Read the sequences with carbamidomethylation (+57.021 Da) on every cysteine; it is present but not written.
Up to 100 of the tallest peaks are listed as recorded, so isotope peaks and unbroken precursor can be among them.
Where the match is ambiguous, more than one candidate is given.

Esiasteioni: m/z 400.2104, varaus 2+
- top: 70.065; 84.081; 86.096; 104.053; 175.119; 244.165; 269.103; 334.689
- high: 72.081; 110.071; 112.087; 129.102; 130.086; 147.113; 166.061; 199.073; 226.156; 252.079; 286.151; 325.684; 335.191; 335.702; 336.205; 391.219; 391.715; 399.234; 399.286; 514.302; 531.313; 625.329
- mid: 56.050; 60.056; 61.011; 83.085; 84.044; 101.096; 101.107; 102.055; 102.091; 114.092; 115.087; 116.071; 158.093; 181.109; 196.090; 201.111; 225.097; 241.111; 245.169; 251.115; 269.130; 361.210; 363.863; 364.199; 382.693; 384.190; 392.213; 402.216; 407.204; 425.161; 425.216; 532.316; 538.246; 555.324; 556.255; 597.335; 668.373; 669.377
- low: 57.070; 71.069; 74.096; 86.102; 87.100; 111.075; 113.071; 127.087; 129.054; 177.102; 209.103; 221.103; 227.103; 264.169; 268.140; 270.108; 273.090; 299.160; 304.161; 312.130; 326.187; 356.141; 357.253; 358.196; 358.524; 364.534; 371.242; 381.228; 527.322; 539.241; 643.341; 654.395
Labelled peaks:
- 70.07: imm(P)
- 244.17: y2
- 86.10: imm(L/I)
- 334.69: y6^2
- 84.08: imm(K-NH3)
- 269.10: b2
- 104.05: imm(M)
- 110.07: imm(H)
- 129.10: y1-H2O
- 147.11: y1
- 531.31: y5
- 226.16: y2-H2O
- 130.09: y1-NH3
- 325.68: y6-H2O^2
- 335.19: y6^2 iso1
- 425.22: HSSL internal
- 241.11: a2
- 538.25: b5-H2O
- 532.32: y5 iso1
- 668.37: y6
- 245.17: y2 iso1
- 101.11: imm(K)
- 225.10: HS internal
- 425.16: b4-H2O
- 556.26: b5
- 669.38: y6 iso1
- 111.08: imm(H) iso1
- 357.25: y3
- 270.11: b2 iso1
- 356.14: b3
- 71.07: imm(P) iso1
- 87.10: imm(L/I) iso1
- 326.19: y6-H2O^2 iso1
- 312.13: HSS internal
Likeliest peptide: MHSSLPK
Confidence: 0.99
Chemical formula: C34H58N10O10S
Intensity explained: 55%

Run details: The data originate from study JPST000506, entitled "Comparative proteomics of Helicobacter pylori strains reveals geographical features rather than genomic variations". Enzyme used for proteolysis: trypsin.